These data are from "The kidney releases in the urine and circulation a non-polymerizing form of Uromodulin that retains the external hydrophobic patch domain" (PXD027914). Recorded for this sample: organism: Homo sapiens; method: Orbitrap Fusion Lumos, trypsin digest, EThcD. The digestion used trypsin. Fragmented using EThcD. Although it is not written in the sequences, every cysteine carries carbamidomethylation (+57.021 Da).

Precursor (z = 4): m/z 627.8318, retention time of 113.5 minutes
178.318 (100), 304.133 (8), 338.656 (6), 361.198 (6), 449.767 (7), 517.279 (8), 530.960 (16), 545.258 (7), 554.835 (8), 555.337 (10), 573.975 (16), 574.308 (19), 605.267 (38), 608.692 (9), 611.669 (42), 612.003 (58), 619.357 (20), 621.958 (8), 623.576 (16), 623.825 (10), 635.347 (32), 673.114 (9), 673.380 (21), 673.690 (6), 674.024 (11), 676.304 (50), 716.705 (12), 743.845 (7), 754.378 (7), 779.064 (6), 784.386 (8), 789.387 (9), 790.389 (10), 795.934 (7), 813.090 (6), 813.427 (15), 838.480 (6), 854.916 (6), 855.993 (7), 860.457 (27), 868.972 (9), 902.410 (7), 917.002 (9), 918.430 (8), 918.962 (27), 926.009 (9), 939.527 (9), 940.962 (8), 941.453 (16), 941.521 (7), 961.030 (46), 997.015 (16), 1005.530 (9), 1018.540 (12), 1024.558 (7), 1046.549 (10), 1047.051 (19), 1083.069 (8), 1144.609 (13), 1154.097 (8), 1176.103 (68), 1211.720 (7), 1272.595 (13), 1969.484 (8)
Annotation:
- 361.198: y2 +WR
- 605.267: y4 +DE
- 676.304: y5 +A
- 338.656: y5^2+
- 789.387: y6 +L
- 918.430: y7 +E
- 902.410: z7
- 1272.595: z10 +ELQ
- 854.916: z14^2+
- 918.962: z15^2+ +K
- 997.015: z16^2+ +R
- 1046.549: z17^2+ +V
- 1144.609: z19^2+ +VP
- 304.133: b3 +GM[Oxidation]V
- 795.934: b14^2+
- 530.960: b14^3+
- 860.457: b15^2+ +E
- 573.975: b15^3+
- 917.002: b16^2+ +L
- 611.669: b16^3+
- 635.347: b17^3+ +A
- 673.690: b18^3+ +D
- 716.705: b19^3+ +E
- 517.279: c5
- 673.380: c6 +R
- 449.767: c8^2+ +KP
- 554.835: c10^2+ +IP
- 619.357: c11^2+ +E
- 868.972: c15^2+
- 961.030: c17^2+ +LA
- 1018.540: c18^2+ +D
- 1083.069: c19^2+ +E
- 1176.103: c20^2+ +W
- 623.576: precursor-NH3^4+
- 555.337: c10^2+ iso1
- 574.308: b15^3+ iso1
- 612.003: b16^3+ iso1
- 623.825: precursor-NH3^4+ iso1
- 674.024: b18^3+ iso1
- 1047.051: z17^2+ iso1
Plausible peptides: {"GM[Oxidation]VPVRKPIPEELQELADEWR": 0.99}
Formula: C111H178N30O34S
Bond coverage: 16 of 20
Observed mass: 2507.298 Da